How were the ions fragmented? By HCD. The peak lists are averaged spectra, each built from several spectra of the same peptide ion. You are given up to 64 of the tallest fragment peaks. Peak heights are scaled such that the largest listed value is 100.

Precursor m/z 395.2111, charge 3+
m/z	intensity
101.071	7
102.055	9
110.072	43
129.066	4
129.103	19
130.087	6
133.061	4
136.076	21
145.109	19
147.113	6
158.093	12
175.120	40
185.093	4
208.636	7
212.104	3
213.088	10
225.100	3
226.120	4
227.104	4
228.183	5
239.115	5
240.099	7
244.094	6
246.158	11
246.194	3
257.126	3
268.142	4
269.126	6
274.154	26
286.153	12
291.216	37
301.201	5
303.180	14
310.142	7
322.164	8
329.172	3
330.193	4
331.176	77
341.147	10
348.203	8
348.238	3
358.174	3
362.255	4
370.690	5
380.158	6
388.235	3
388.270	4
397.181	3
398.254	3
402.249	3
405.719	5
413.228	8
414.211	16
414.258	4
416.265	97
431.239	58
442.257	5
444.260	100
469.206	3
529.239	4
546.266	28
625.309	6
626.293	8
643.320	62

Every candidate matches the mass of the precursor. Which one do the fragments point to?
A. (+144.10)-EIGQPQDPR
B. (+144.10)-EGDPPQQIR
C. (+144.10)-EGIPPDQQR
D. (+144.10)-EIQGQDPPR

C

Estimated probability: 0.99
Fragment matches: 101.071 -> Q immonium | 102.055 -> E immonium | 145.109 -> whole tag | 158.093 -> y1-NH3 | 175.120 -> y1 | 185.093 -> internal PD-CO | 213.088 -> internal PD | 244.094 -> internal DQ | 246.158 -> a1 | 257.126 -> internal QQ | 274.154 -> b1 | 286.153 -> y2-NH3 | 303.180 -> y2 | 310.142 -> internal PPD | 322.164 -> y5²⁺ | 331.176 -> b2 | 341.147 -> internal PDQ | 370.690 -> y6²⁺ | 413.228 -> y3-H2O | 414.211 -> y3-NH3 | 416.265 -> a3 | 431.239 -> y3 | 444.260 -> b3 | 469.206 -> internal PDQQ | 529.239 -> y4-NH3 | 546.266 -> y4 | 625.309 -> y5-H2O | 626.293 -> y5-NH3 | 643.320 -> y5